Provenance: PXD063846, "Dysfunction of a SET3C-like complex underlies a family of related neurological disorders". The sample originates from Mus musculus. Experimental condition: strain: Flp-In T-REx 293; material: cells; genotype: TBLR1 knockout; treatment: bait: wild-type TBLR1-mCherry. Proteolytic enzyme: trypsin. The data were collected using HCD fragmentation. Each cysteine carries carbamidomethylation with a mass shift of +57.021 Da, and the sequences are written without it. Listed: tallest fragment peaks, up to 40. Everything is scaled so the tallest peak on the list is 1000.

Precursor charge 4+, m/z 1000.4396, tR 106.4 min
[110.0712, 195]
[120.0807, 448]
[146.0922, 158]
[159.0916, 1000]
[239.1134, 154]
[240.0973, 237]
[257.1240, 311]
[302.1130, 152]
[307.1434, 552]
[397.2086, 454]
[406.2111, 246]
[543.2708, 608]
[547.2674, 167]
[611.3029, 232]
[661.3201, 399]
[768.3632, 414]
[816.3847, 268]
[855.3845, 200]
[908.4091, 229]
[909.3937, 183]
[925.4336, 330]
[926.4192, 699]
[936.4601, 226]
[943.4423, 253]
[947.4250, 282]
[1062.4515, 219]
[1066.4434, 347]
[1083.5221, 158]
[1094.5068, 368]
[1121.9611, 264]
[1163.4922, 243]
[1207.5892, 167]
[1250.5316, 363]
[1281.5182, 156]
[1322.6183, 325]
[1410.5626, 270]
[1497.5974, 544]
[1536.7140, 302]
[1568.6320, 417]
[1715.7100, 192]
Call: QQFPFHSAPALDVDWQSNNTFASCSTDMCIHVCK - 90%
Mods: only the fixed ones | Theoretical neutral mass: 3997.7280 Da | Precursor error: +0.3 ppm | Share of listed intensity explained: 91% | Protein match: F-box-like/WD repeat-containing protein TBL1XR1 (Tbl1xr1, Q8BHJ5) | Protein positions: 302-335
Marked peaks:
imm. H	110.0712
imm. F	120.0807
imm. W	159.0916
b2-H2O	239.1134
b2-NH3	240.0973
b2	257.1240
DW internal	302.1130
y2	307.1434
PALD internal	397.2086
y3	406.2111
y4	543.2708
b10-H2O++	547.2674
PALDVD internal	611.3029
b12-H2O++	661.3201
b14-H2O++	768.3632
y6	816.3847
b7-NH3	855.3845
b8-H2O	925.4336
b8-NH3	926.4192
b8	943.4423
y7	947.4250
y8	1062.4515
y18++	1066.4434
b10-NH3	1094.5068
y19-NH3++	1121.9611
y9	1163.4922
b11-NH3	1207.5892
y10	1250.5316
b12-NH3	1322.6183
y11	1410.5626
y12	1497.5974
b14-NH3	1536.7140
y13	1568.6320
y14	1715.7100